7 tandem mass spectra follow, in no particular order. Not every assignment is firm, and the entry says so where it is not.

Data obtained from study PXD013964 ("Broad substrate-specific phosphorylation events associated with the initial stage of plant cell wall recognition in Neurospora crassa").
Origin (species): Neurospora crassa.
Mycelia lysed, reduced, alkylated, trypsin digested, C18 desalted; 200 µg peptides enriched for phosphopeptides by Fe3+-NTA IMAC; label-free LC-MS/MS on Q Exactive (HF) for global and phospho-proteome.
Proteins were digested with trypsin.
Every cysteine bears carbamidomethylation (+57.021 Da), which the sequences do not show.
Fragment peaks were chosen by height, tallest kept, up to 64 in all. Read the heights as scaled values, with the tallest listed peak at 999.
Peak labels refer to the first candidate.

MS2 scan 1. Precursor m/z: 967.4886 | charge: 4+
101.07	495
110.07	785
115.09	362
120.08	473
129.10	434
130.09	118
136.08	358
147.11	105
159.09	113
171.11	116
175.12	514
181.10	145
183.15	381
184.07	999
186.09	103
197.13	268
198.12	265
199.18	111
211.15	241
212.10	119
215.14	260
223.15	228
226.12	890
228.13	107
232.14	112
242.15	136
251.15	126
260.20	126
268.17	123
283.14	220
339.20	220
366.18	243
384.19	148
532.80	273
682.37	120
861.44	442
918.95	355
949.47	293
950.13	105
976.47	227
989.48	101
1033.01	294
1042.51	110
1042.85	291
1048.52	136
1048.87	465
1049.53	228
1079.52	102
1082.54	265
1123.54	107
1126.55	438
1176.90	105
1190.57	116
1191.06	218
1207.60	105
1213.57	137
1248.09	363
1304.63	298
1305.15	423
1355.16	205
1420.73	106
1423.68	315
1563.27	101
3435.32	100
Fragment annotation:
* 175.12 = y1+ +R
* 532.80 = y8++
* 682.37 = y11++ +LAD
* 861.44 = y14++ +TQE
* 918.95 = y15++ +D
* 976.47 = y16++ +D
* 1033.01 = y17++ +L
* 1082.54 = y18++ +V
* 1190.57 = y20++ +ES
* 1248.09 = y21++ +D
* 1304.63 = y22++ +I
* 1355.16 = y23++ +T
* 1423.68 = y24++ +H
* 949.47 = y24+++
* 1048.52 = y27+++ +PTV
* 1123.54 = y29+++ +PQ
* 211.15 = b2+ +LP
* 339.20 = b3+ +Q
* 1126.55 = b30+++
* 1563.27 = y27-H2O++
* 183.15 = a2+
* 186.09 = int QG
* 197.13 = int TI-H2O
* 215.14 = int TI
* 384.19 = int PQGT
* 110.07 = imm H
* 136.08 = imm Y
* 1048.87 = y27+++ iso1
* 1191.06 = y20++ iso1
Plausible peptides: {"LPQGTPQPTVHTIDESVLDDTQELADRYEQTLVR isolated at M+2": 0.90, "LPQGTPQ(deam)PTVHTIDESVLDDTQELADRYEQTLVR isolated at M+1": 0.05}
The 1 Da shift has two readings: isotope or deamidation.
Cleavages seen: 18 of 33

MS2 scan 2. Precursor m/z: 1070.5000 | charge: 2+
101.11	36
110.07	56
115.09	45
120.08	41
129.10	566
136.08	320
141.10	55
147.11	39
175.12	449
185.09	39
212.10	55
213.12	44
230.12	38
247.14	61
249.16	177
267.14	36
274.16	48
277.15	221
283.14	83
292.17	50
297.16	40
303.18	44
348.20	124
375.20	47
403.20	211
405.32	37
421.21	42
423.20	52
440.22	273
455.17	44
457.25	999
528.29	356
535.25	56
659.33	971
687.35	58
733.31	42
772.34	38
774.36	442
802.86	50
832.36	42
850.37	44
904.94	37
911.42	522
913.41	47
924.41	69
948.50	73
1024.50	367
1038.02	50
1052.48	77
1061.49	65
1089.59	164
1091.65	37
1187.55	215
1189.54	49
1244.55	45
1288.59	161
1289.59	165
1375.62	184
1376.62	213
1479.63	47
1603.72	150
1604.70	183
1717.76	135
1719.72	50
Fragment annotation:
* 175.12 = y1+ +R
* 303.18 = y2+ +Q
* 457.25 = y4+ +PG
* 528.29 = y5+ +A
* 659.33 = y6+ +M
* 774.36 = y7+ +D
* 911.42 = y8+ +H
* 1024.50 = y9+ +L
* 1187.55 = y10+ +Y
* 1288.59 = y11+ +T
* 1375.62 = y12+ +S
* 1603.72 = y14+ +PM
* 1717.76 = y16+ +GG
* 292.17 = b2+ +KY
* 421.21 = b3+ +E
* 535.25 = b5+ +GG
* 850.37 = b8+ +PMS
* 1479.63 = b13+
* 440.22 = y4-NH3+
* 274.16 = b2-H2O+
* 403.20 = b3-H2O+
* 832.36 = b8-H2O+
* 101.11 = a1+
* 212.10 = int GGP
* 249.16 = int YL-CO
* 277.15 = int YL
* 283.14 = int PGQ
* 455.17 = int HDMA
* 110.07 = imm H
* 136.08 = imm Y
* 1289.59 = y11+ iso1
* 1376.62 = y12+ iso1
Plausible peptides: {"KYEGGPMSTYLHDMAPGQR isolated at M+2": 0.99}
Cleavages seen: 14 of 18

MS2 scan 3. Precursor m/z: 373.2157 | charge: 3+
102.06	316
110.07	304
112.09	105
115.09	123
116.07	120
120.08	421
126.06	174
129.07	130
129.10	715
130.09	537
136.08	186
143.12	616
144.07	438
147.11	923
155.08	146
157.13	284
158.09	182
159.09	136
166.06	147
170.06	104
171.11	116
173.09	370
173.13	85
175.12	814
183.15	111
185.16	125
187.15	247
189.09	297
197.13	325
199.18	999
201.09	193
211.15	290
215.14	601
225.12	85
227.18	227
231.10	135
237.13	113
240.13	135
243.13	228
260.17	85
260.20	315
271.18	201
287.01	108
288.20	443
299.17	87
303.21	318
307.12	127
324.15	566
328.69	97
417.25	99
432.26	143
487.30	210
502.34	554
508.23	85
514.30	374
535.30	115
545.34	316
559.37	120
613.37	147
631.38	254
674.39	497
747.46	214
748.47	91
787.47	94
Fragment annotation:
* 175.12 = y1+ +R
* 303.21 = y2+ +K
* 432.26 = y3+ +E
* 545.34 = y4+ +I
* 674.39 = y5+ +E
* 787.47 = y6+ +I
* 158.09 = y1-NH3+
* 328.69 = y5-H2O++
* 189.09 = a2+
* 102.06 = imm E
* 112.09 = imm R-NH3
Plausible peptides: {"DTLIEIEKR isolated at M+1": 0.99}
Cleavages seen: 6 of 8

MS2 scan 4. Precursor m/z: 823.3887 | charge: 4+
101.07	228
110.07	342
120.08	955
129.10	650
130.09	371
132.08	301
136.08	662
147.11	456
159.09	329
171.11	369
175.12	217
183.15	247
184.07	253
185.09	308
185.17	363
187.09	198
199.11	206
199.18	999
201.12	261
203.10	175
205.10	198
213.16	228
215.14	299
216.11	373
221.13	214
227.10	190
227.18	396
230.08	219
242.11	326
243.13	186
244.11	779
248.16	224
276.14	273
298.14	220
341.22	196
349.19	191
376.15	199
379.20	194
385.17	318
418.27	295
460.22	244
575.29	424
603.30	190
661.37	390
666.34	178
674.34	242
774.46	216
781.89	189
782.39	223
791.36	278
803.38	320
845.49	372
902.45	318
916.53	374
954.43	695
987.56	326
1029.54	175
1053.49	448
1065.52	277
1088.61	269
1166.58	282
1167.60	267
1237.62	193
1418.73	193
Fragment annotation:
* 175.12 = y1+ +R
* 603.30 = y4+ +HYQ
* 674.34 = y5+ +A
* 803.38 = y6+ +E
* 902.45 = y7+ +V
* 1065.52 = y8+ +Y
* 781.89 = y13++
* 244.11 = b2+ +GW
* 954.43 = b18-NH3++
* 216.11 = a2+
* 385.17 = int PTGE
* 101.07 = imm Q
* 110.07 = imm H
* 120.08 = imm F
* 136.08 = imm Y
* 159.09 = imm W
* 782.39 = y13++ iso1
Plausible peptides: {"GWFPLQGHADTMAENAPTGELYVEAHYQR isolated at M+2": 0.85}
Cleavages seen: 8 of 28

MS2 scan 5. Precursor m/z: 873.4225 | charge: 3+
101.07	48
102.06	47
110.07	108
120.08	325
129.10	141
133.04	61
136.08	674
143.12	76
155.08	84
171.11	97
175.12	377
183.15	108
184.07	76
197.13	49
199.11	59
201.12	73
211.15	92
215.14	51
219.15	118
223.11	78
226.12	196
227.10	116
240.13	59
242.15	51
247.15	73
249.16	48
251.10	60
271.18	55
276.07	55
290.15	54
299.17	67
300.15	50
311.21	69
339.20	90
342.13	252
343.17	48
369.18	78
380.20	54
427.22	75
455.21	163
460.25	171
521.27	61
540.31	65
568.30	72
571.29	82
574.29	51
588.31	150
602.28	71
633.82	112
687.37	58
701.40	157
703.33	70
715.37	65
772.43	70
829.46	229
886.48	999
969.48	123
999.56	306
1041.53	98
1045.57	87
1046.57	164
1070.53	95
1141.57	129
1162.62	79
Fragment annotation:
* 175.12 = y1+ +R
* 290.15 = y2+ +D
* 460.25 = y4+ +GI
* 588.31 = y5+ +Q
* 701.40 = y6+ +L
* 772.43 = y7+ +A
* 829.46 = y8+ +G
* 886.48 = y9+ +G
* 999.56 = y10+ +L
* 1162.62 = y11+ +Y
* 211.15 = b2+ +LP
* 455.21 = b4+ +ED
* 568.30 = b5+ +L
* 715.37 = b6+ +F
* 571.29 = y5-NH3+
* 183.15 = a2+
* 427.22 = a4+
* 540.31 = a5+
* 687.37 = a6+
* 143.12 = int LG-CO
* 171.11 = int LG
* 199.11 = int PE-CO
* 223.11 = int YS-CO
* 227.10 = int PE
* 242.15 = int LQ
* 251.10 = int YS
* 276.07 = int DC
* 299.17 = int LQG
* 342.13 = int PED
* 602.28 = int PEDLF
* 101.07 = imm Q
* 102.06 = imm E
* 120.08 = imm F
* 133.04 = imm C(cam)
* 136.08 = imm Y
Plausible peptides: {"LPEDLFKDCYSSYLGGALQGIDR isolated at M+1": 0.99}
Cleavages seen: 14 of 22

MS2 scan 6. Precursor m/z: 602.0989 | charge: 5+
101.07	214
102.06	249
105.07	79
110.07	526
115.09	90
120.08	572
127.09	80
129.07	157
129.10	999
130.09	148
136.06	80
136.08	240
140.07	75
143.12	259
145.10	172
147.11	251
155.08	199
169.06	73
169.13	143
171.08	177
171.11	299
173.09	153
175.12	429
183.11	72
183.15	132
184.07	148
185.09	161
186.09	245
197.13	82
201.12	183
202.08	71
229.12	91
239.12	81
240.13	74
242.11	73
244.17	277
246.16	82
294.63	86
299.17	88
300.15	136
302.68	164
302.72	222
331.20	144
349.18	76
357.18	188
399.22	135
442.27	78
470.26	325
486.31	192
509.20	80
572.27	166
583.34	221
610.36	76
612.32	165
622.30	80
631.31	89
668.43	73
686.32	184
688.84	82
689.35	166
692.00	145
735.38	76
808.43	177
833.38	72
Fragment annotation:
* 147.11 = y1+ +K
* 244.17 = y2+ +P
* 331.20 = y3+ +S
* 612.32 = y6+ +GSH
* 808.43 = y8+ +PV
* 631.31 = y12++
* 171.11 = b2+ +LG
* 399.22 = b4+ +LD
* 470.26 = b5+ +A
* 583.34 = b6+ +I
* 129.10 = y1-H2O+
* 130.09 = y1-NH3+
* 622.30 = y12-H2O++
* 143.12 = a2+
* 442.27 = a5+
* 299.17 = int LGQ
* 300.15 = int LDA
* 357.18 = int GLDA
* 101.07 = imm Q
* 110.07 = imm H
Plausible peptides: {"LGLDAILGQSSTAVSNTDGKTS(ph)PVGSHSPK isolated at M+2": 0.45, "LGLDAILGQSSTAVSNTDGKT(ph)SPVGSHSPK isolated at M+2": 0.10, "LGLDAILGQS(ph)STAVSNTDGKTSPVGSHSPK isolated at M+2": 0.05, "LGLDAILGQSS(ph)TAVSNTDGKTSPVGSHSPK isolated at M+2": 0.05}
Positional isomers that this scan does not fully resolve.

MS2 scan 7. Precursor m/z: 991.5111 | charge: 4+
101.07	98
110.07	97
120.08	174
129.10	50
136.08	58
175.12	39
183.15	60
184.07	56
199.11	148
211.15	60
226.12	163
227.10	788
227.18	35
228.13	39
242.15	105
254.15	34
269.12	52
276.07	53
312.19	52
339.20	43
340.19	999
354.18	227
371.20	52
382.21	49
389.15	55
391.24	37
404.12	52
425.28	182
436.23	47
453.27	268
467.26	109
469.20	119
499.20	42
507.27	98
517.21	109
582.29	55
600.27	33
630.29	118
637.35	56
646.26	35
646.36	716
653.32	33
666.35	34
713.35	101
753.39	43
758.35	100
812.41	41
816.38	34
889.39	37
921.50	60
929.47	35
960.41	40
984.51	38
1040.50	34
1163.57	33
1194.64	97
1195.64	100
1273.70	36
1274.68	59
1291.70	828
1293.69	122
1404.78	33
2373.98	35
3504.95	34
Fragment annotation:
* 371.20 = y3+ +SHK
* 600.27 = y5+ +ND
* 713.35 = y6+ +L
* 984.51 = y9+ +TAV
* 1194.64 = y11+ +PL
* 1291.70 = y12+ +P
* 646.36 = y12++
* 1404.78 = y13+ +I
* 404.12 = b4+
* 517.21 = b5+ +L
* 630.29 = b6+ +L
* 758.35 = b8+ +GA
* 889.39 = b9+ +M
* 960.41 = b10+ +A
* 129.10 = y1-H2O+
* 354.18 = y3-NH3+
* 469.20 = y4-NH3+
* 1273.70 = y12-H2O+
* 1274.68 = y12-NH3+
* 637.35 = y12-H2O++
* 499.20 = b5-H2O+
* 101.07 = a2+
* 183.15 = int LP-CO
* 199.11 = int PE-CO
* 211.15 = int LP
* 226.12 = int PQ
* 227.10 = int PE
* 227.18 = int LL
* 228.13 = int LN
* 242.15 = int QL
* 276.07 = int CD
* 312.19 = int PLT
* 340.19 = int LPE
* 389.15 = int CDL
* 453.27 = int LPEI
* 467.26 = int PQQL
* 666.35 = int PQQLAQ
* 110.07 = imm H
* 136.08 = imm Y
* 1195.64 = y11+ iso1
Plausible peptides: {"GACDLLGAMAYLDPQQLAQSLPEIIPPLTAVLNDSHK isolated at M+3": 0.65, "GACDLLGAMAYLDPQQ(deam)LAQSLPEIIPPLTAVLNDSHK isolated at M+2": 0.05, "GACDLLGAMAYLDPQ(deam)QLAQSLPEIIPPLTAVLNDSHK isolated at M+2": 0.05, "GACDLLGAMAYLDPQQLAQ(deam)SLPEIIPPLTAVLNDSHK isolated at M+2": 0.05}
The 1 Da shift has two readings: isotope or deamidation.